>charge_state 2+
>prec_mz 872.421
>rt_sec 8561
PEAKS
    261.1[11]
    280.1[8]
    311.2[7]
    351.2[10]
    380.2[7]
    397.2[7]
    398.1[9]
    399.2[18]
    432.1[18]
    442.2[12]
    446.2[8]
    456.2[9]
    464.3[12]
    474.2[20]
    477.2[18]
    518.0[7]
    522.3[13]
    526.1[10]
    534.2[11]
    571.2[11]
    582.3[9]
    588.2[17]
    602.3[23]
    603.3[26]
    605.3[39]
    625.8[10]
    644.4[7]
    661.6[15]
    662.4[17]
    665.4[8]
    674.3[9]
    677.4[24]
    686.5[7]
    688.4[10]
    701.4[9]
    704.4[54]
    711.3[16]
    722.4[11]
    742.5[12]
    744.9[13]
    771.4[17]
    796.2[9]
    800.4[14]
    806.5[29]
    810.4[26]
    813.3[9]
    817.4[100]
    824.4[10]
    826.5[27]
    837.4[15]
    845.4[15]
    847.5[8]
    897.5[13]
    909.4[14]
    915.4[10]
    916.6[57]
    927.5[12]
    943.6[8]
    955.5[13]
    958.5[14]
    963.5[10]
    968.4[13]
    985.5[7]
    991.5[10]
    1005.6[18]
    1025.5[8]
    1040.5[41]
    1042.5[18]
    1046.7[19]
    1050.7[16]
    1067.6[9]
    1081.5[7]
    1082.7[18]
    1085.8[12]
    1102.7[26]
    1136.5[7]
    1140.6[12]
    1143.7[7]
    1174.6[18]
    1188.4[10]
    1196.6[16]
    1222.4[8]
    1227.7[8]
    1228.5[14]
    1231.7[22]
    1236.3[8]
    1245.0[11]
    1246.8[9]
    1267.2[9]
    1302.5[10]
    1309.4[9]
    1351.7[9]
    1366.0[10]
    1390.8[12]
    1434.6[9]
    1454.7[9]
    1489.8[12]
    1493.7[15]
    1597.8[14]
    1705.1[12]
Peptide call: YYDEAGEVLVNMNVK (prob. 99%)
Chemical formula: C77H118N18O26S
Calculated monoisotopic mass: 1742.8185 Da
Share of listed intensity explained: 29%
Bonds covered: 8 of 14
Fragment ions:
ion	m/z
b3	442.2
y4-NH3	474.2
b4	571.2
y5	605.3
y6-H2O	686.5
y6	704.4
b7-H2O	810.4
y7	817.4
b8-H2O	909.4
y8	916.6
b8	927.5
b9	1040.5
y10	1102.7
b14	1597.8

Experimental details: Derived from Leishmania donovani. The sample: strain: HU3; material: promastigote cells; time: mid-logarithmic growth phase; medium: RPMI with 10% fetal bovine serum and hemin. Proteolysis was carried out with trypsin. Note that the instrument was LTQ Orbitrap Velos. The fragment scans are low resolution (about ±0.5 m/z).